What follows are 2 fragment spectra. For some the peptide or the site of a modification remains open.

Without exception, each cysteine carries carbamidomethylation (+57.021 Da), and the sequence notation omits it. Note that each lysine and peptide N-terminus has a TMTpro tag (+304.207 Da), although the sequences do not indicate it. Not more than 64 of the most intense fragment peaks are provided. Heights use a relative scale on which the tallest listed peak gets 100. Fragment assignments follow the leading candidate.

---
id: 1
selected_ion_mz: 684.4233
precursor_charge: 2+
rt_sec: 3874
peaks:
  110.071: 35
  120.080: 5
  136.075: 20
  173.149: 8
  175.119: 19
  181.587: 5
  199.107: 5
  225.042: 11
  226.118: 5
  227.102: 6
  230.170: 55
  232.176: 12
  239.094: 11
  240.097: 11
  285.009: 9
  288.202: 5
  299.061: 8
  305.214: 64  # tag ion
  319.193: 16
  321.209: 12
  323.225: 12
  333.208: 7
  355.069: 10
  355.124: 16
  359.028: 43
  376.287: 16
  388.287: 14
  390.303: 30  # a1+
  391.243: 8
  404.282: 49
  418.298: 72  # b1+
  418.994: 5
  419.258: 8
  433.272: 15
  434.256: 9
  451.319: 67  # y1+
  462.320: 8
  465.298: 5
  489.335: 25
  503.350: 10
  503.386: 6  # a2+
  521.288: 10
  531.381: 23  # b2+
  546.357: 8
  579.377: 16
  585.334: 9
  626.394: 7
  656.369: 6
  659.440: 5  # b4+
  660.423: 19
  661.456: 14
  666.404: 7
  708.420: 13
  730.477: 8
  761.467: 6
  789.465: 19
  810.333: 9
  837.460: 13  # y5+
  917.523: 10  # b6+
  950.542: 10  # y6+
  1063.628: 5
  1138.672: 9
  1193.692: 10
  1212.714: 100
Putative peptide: LLGAEEK, 55%

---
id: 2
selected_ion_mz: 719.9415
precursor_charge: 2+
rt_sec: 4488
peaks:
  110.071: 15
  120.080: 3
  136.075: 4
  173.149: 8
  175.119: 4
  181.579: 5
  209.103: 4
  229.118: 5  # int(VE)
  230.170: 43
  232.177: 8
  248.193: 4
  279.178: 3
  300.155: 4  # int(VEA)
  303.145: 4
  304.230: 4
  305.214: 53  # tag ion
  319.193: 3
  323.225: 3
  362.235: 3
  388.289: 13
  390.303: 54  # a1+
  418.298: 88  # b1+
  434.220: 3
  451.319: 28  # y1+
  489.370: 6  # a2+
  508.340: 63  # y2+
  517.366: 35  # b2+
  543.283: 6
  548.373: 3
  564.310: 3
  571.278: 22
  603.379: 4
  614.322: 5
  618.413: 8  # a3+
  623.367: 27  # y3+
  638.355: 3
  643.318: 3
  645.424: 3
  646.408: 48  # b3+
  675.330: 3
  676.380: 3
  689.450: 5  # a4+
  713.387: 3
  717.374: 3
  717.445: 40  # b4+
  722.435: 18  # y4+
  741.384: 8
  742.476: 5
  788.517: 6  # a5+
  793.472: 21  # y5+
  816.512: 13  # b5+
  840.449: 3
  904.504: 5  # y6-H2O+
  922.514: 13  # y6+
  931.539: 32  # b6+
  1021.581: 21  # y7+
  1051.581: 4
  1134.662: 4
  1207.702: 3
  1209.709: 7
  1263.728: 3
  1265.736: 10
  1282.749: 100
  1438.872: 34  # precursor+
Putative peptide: LVEAVDGK, 60% / IVEAVDGK, 40%
The I/L forms fit the peaks equally well.

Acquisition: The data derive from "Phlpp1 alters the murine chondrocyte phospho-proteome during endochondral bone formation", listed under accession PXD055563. The sample material stems from Mus musculus. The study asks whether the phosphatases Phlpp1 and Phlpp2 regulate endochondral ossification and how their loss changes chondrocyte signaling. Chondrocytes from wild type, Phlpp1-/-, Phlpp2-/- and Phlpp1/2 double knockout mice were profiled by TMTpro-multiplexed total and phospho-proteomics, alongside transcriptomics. Sample conditions: material: chondrocytes; extract: total protein (unenriched); fraction: 04. Proteins were proteolysed with trypsin. Instrument for these spectra: Orbitrap Fusion Lumos.